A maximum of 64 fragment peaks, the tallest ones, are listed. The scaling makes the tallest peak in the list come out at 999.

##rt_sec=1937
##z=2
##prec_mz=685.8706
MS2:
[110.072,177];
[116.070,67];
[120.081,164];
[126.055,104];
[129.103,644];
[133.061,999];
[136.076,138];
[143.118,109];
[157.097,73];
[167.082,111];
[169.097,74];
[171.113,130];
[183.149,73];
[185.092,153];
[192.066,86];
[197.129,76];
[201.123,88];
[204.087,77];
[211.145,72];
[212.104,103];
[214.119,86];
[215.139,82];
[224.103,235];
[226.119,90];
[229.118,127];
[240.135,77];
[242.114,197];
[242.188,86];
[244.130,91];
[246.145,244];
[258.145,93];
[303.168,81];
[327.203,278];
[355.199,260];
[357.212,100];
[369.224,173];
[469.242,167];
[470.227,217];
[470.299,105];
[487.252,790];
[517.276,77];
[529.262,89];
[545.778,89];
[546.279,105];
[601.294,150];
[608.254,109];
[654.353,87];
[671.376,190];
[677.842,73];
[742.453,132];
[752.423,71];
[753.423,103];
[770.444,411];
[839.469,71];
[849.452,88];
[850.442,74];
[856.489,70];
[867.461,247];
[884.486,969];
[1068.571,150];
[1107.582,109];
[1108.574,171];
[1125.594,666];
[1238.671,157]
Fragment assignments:
133.061: y1
246.145: y2
303.168: y3
487.252: y5
601.294: y6
242.188: b2
357.212: b3
470.299: b4
671.376: b6
770.444: b7
884.486: b8
1068.571: b10
1125.594: b11
1238.671: b12
229.118: y2-NH3
469.242: y5-H2O
470.227: y5-NH3
654.353: b6-NH3
753.423: b7-NH3
867.461: b8-NH3
1107.582: b11-H2O
1108.574: b11-NH3
742.453: a7
856.489: a8
143.118: internal-GL-CO
157.097: internal-PS-CO
167.082: internal-PS-H2O
171.113: internal-GL
185.092: internal-PS
201.123: internal-LS
212.104: internal-NP
214.119: internal-NV
224.103: internal-PSG-H2O
240.135: internal-SGL-H2O
242.114: internal-PSG
258.145: internal-SGL
355.199: internal-PSGL
Candidates, best first:
1. KLDLSNVNPSGLN, probability 0.99
Explained intensity: 71%; Bonds covered: 9 of 12; Protein's organism: Diaphorina citri; Neutral mass: 1369.727 Da

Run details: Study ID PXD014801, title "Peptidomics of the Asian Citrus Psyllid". The sample is from Diaphorina citri. These peptides were analyzed without prior protease digestion. Note that the instrument was Orbitrap Fusion Lumos.